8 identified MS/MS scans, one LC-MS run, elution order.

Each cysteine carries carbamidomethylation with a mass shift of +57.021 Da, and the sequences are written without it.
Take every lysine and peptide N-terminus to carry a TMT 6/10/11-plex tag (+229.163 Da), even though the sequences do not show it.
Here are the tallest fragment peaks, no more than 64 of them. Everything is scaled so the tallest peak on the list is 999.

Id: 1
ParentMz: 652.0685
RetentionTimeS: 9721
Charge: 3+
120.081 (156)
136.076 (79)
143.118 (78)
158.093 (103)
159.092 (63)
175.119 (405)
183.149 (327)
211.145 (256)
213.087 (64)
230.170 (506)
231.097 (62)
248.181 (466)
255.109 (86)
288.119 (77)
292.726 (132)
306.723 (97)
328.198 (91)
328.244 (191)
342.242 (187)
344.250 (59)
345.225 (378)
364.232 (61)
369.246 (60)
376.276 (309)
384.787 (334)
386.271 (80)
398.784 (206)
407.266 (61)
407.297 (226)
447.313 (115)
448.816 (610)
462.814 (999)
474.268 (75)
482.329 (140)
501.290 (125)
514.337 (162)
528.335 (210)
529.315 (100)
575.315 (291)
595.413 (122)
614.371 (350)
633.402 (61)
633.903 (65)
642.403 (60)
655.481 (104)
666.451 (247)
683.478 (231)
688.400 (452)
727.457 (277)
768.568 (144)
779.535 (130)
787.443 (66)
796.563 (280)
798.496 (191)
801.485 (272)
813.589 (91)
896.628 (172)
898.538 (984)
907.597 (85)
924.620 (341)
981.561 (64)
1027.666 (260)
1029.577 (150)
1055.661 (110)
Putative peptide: RLIALQMPLLTEGIR with an M+1 precursor (99%)
Protein's organism: Homo sapiens
Peaks accounted for: 158.093 = y1-NH3, 175.119 = y1, 183.149 = int. PL-CO, 211.145 = int. PL, 213.087 = int. TE-H2O, 230.170 = intact tag, 231.097 = int. TE, 288.119 = int. TEG, 306.723 = b3 2+, 328.198 = y3-NH3, 342.242 = b4 2+, 345.225 = y3, 386.271 = b1, 398.784 = b5 2+, 462.814 = b6 2+, 474.268 = y4, 482.329 = b2-NH3, 528.335 = b7 2+, 575.315 = y5, 595.413 = b3-NH3, 633.402 = b9 2+, 633.903 = b9 2+ isotope, 655.481 = a4, 666.451 = b4-NH3, 683.478 = b4, 688.400 = y6, 768.568 = a5, 779.535 = b5-NH3, 796.563 = b5, 801.485 = y7, 896.628 = a6, 898.538 = y8, 907.597 = b6-NH3, 924.620 = b6, 1027.666 = a7, 1029.577 = y9, 1055.661 = b7

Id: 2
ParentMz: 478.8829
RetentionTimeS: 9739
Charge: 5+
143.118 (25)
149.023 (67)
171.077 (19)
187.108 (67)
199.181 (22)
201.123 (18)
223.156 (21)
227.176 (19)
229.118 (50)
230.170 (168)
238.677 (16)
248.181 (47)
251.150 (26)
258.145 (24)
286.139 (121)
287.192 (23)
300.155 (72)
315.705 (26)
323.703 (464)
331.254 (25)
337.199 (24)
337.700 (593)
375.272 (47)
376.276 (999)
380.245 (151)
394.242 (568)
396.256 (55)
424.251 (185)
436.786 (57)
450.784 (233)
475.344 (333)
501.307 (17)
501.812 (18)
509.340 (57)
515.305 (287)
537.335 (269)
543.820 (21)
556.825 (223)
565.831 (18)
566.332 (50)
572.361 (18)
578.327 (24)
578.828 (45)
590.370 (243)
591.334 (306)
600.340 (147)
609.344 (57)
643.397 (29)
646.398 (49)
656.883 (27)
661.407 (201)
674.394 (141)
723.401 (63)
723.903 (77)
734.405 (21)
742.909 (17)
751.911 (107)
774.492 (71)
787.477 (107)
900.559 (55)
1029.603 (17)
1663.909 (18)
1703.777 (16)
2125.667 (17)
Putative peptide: GHLHLLETSIDGILADVK with an M+1 precursor (99%)
Protein's organism: Homo sapiens
Peaks accounted for: 199.181 = int. LL-CO, 201.123 = int. SI, 223.156 = int. HL-CO, 227.176 = int. LL, 229.118 = int. ID, 230.170 = intact tag, 251.150 = int. HL, 286.139 = int. IDG, 287.192 = b1, 300.155 = int. LAD, 337.700 = b4 2+, 376.276 = y1, 394.242 = b5 2+, 396.256 = a2, 424.251 = b2, 450.784 = b6 2+, 475.344 = y2, 509.340 = a3, 515.305 = b7 2+, 537.335 = b3, 556.825 = b8-H2O 2+, 565.831 = b8 2+, 566.332 = b8 2+ isotope, 572.361 = y3-H2O, 590.370 = y3, 600.340 = b9-H2O 2+, 609.344 = b9 2+, 643.397 = y4-H2O, 646.398 = a4, 656.883 = b10-H2O 2+, 661.407 = y4, 674.394 = b4, 723.401 = b11 2+, 723.903 = b11 2+ isotope, 742.909 = b12-H2O 2+, 751.911 = b12 2+, 774.492 = y5, 787.477 = b5, 900.559 = b6, 1029.603 = b7

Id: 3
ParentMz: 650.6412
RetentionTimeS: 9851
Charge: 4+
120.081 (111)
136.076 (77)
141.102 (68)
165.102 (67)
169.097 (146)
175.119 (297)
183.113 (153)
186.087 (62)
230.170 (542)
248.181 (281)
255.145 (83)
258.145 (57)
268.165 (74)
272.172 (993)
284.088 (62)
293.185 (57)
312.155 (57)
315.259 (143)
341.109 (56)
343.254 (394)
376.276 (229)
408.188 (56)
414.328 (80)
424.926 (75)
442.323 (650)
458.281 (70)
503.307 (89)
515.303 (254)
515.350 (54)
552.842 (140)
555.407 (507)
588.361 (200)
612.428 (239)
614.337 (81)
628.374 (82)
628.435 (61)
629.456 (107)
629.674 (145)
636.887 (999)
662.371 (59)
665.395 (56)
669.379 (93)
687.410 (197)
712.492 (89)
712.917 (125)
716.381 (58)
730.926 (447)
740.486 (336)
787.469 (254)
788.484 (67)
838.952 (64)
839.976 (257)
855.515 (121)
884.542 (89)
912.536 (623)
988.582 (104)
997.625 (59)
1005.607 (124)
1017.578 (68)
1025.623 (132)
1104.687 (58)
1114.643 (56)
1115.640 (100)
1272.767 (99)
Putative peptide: LVIGQN[Deamidated]GILSTPAVSCIIRK with an M+1 precursor (90%)
Protein's organism: Homo sapiens
Peaks accounted for: 141.102 = int. PA-CO, 169.097 = int. PA, 186.087 = int. GQ, 230.170 = intact tag, 258.145 = int. AVS, 268.165 = int. PAV, 315.259 = a1, 343.254 = b1, 376.276 = y1, 414.328 = a2, 424.926 = y9 3+, 442.323 = b2, 503.307 = y6 2+, 515.350 = y2-NH3, 552.842 = y7 2+, 555.407 = b3, 588.361 = y8 2+, 612.428 = b4, 628.374 = y9-NH3 2+, 628.435 = y3-NH3, 636.887 = y9 2+, 687.410 = y10 2+, 712.492 = a5, 730.926 = y11 2+, 740.486 = b5, 787.469 = y12 2+, 855.515 = b6, 884.542 = a7, 912.536 = b7, 988.582 = y6-NH3, 997.625 = a8, 1005.607 = y6, 1025.623 = b8, 1272.767 = y9

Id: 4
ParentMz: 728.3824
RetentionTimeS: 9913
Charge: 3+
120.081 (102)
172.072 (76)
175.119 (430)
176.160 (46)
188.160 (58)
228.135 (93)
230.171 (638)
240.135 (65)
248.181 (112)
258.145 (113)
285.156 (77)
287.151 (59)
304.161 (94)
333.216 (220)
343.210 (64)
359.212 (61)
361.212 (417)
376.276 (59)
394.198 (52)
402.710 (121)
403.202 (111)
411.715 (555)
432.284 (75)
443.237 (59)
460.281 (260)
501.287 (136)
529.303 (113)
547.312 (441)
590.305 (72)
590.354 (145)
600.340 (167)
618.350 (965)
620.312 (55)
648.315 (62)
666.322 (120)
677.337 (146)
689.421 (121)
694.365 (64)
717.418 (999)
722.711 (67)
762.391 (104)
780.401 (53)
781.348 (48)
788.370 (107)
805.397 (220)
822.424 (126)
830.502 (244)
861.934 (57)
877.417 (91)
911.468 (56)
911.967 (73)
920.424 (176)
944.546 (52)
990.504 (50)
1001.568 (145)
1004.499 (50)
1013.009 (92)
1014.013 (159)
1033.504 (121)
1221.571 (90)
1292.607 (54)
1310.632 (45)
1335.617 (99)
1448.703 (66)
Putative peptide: MVSAVLNGMLDQSFRER with an M+1 precursor (99%)
Protein's organism: Homo sapiens
Peaks accounted for: 120.081 = Imm-F, 172.072 = int. NG, 175.119 = y1, 228.135 = int. LN, 230.171 = intact tag, 240.135 = int. VSA-H2O, 258.145 = int. VSA, 285.156 = int. LNG, 304.161 = y2, 333.216 = a1, 361.212 = b1, 402.710 = y6-H2O 2+, 403.202 = y6-NH3 2+, 411.715 = y6 2+, 432.284 = a2, 443.237 = y3-NH3, 460.281 = b2, 529.303 = b3-H2O, 547.312 = b3, 590.305 = y4-NH3, 590.354 = a4, 600.340 = b4-H2O, 618.350 = b4, 677.337 = y5-NH3, 689.421 = a5, 694.365 = y5, 717.418 = b5, 805.397 = y6-NH3, 822.424 = y6, 830.502 = b6, 861.934 = y15 2+, 911.468 = y16 2+, 911.967 = y16 2+ isotope, 920.424 = y7-NH3, 944.546 = b7, 1001.568 = b8, 1033.504 = y8-NH3, 1221.571 = y10-NH3, 1335.617 = y11-NH3, 1448.703 = y12-NH3

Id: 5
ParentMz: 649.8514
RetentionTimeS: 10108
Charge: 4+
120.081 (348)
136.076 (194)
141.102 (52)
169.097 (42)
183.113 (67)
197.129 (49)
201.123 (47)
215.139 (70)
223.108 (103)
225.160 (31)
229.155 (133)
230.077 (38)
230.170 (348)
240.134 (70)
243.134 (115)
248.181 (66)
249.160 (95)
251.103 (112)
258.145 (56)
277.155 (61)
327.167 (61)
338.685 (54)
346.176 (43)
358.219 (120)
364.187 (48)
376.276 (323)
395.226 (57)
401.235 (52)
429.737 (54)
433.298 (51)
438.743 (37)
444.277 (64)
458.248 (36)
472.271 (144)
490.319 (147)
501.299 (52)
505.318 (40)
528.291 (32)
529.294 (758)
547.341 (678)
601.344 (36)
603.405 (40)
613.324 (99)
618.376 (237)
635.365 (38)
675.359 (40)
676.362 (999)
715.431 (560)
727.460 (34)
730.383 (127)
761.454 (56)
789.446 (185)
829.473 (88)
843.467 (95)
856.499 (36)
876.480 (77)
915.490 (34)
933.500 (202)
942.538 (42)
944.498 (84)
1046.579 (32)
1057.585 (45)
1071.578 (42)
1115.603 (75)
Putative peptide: GGGAGFISGLSYLELDNPAGNK with an M+1 precursor (99%)
Protein's organism: Homo sapiens
Peaks accounted for: 120.081 = Imm-F, 136.076 = Imm-Y, 141.102 = int. PA-CO, 169.097 = int. PA, 183.113 = int. IS-H2O, 201.123 = int. IS, 215.139 = int. LE-CO, 223.108 = int. SY-CO, 230.077 = int. DN, 230.170 = intact tag, 240.134 = int. ISG-H2O, 243.134 = int. LE, 249.160 = int. YL-CO, 251.103 = int. SY, 258.145 = int. ISG, 277.155 = int. YL, 346.176 = int. LSY-H2O, 358.219 = y5 2+, 364.187 = int. LSY, 376.276 = y1, 401.235 = b3, 444.277 = a4, 472.271 = b4, 490.319 = y2, 501.299 = a5, 529.294 = b5, 547.341 = y3, 618.376 = y4, 676.362 = b6, 715.431 = y5, 761.454 = a7, 789.446 = b7, 829.473 = y6, 876.480 = b8, 915.490 = b9-H2O, 933.500 = b9, 944.498 = y7, 1046.579 = b10, 1057.585 = y8, 1115.603 = b11-H2O

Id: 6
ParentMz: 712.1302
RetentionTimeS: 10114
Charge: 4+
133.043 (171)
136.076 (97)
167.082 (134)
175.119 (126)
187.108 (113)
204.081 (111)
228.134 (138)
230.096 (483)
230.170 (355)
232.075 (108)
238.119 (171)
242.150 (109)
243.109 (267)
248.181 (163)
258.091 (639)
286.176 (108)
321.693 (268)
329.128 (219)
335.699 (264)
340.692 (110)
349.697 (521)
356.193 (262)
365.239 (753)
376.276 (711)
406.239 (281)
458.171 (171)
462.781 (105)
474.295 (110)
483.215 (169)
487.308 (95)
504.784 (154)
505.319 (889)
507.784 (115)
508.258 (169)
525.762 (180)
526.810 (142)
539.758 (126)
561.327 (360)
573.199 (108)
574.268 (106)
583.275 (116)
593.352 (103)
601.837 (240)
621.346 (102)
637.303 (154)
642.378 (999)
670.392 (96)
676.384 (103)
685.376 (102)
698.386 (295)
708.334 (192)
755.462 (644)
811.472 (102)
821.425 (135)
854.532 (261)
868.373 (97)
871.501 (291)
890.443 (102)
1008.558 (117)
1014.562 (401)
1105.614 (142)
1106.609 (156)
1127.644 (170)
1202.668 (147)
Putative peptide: PCAEDYLSVVLNQLCVLHEK (90%)
Protein's organism: Homo sapiens
Peaks accounted for: 133.043 = Imm-C(cam), 136.076 = Imm-Y, 230.170 = intact tag, 286.176 = int. SVV, 321.693 = y3 2+, 356.193 = int. LNQ, 376.276 = y1, 487.308 = y2-H2O, 505.319 = y2, 507.784 = y6 2+, 642.378 = y3, 685.376 = y9 2+, 755.462 = y4, 854.532 = y5, 1014.562 = y6, 1127.644 = y7

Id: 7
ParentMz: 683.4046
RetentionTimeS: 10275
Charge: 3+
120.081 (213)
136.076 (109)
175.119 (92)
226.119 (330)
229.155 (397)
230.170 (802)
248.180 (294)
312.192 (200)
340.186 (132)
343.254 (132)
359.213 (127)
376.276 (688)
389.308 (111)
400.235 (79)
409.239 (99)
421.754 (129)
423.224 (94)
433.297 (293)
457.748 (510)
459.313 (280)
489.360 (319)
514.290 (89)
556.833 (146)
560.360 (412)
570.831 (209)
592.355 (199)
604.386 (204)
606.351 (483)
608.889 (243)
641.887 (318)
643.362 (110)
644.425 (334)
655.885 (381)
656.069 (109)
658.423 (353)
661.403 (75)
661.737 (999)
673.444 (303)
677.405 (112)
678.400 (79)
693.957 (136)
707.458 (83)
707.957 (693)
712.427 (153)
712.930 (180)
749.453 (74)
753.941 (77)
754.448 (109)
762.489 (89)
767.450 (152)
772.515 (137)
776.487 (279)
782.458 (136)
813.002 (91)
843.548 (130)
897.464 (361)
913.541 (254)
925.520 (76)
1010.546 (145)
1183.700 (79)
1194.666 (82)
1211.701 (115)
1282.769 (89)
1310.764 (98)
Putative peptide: ENGLRDILAVLTM[Oxidation]K with an M+1 precursor (99%)
Protein's organism: Homo sapiens
Peaks accounted for: 230.170 = intact tag, 359.213 = b1, 376.276 = y1, 400.235 = b5 2+, 457.748 = b6 2+, 459.313 = y2-CH4SO, 514.290 = b7 2+, 560.360 = y3-CH4SO, 570.831 = b8 2+, 606.351 = b9 2+, 643.362 = b4, 655.885 = b10 2+, 661.737 = prec-CH4SO 3+, 673.444 = y4-CH4SO, 712.427 = b11 2+, 712.930 = b11 2+ isotope, 753.941 = b12-H2O 2+, 754.448 = b12-H2O 2+ isotope, 772.515 = y5-CH4SO, 843.548 = y6-CH4SO, 897.464 = b6-NH3, 1010.546 = b7-NH3, 1183.700 = a9, 1194.666 = b9-NH3, 1211.701 = b9, 1282.769 = a10, 1310.764 = b10

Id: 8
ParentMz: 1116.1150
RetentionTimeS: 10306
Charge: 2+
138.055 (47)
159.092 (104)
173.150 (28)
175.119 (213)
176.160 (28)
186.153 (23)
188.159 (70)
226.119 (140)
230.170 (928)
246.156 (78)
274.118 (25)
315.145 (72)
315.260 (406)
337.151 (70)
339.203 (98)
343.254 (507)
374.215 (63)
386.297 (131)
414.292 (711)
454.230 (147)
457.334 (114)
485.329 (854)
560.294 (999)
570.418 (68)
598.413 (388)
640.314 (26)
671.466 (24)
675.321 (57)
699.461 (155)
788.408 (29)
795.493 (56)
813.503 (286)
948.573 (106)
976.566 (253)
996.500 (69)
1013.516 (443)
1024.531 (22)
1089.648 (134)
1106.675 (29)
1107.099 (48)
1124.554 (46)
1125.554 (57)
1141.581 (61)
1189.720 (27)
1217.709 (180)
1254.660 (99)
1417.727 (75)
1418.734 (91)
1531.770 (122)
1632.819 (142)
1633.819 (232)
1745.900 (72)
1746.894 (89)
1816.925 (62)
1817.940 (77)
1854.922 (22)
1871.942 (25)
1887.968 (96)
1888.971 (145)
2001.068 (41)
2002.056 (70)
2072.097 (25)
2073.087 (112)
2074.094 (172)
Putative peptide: LAALTNYLQPQLDWQAR with an M+1 precursor (99%)
Protein's organism: Homo sapiens
Peaks accounted for: 159.092 = Imm-W, 175.119 = y1, 226.119 = int. QP, 230.170 = intact tag, 246.156 = y2, 315.145 = int. WQ, 315.260 = a1, 339.203 = int. LQP, 343.254 = b1, 374.215 = y3, 386.297 = a2, 414.292 = b2, 454.230 = int. PQLD, 457.334 = a3, 485.329 = b3, 560.294 = y4, 570.418 = a4, 598.413 = b4, 640.314 = int. PQLDW, 671.466 = a5, 675.321 = y5, 699.461 = b5, 788.408 = y6, 795.493 = b6-H2O, 813.503 = b6, 948.573 = a7, 976.566 = b7, 996.500 = y8-NH3, 1013.516 = y8, 1089.648 = b8, 1107.099 = prec-NH3 2+, 1124.554 = y9-NH3, 1125.554 = y9-NH3 isotope, 1141.581 = y9, 1189.720 = a9, 1217.709 = b9, 1254.660 = y10, 1417.727 = y11, 1418.734 = y11 isotope, 1531.770 = y12, 1632.819 = y13, 1633.819 = y13 isotope, 1745.900 = y14, 1746.894 = y14 isotope, 1816.925 = y15, 1817.940 = y15 isotope, 1887.968 = y16, 1888.971 = y16 isotope

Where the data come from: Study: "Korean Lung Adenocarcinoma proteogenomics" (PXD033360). Species: Homo sapiens. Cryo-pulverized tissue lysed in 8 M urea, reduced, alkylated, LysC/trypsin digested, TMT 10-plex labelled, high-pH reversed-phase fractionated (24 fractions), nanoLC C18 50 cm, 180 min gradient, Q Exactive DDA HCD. Conditions of this sample: material: lung tissue; clinical group: never-smoker lung adenocarcinoma without EGFR or ALK alteration; extract: tryptic peptides, high-pH reversed-phase fraction, global proteome; fraction: 3. For digestion, trypsin was used. Instrument and fragmentation method: Q Exactive, HCD.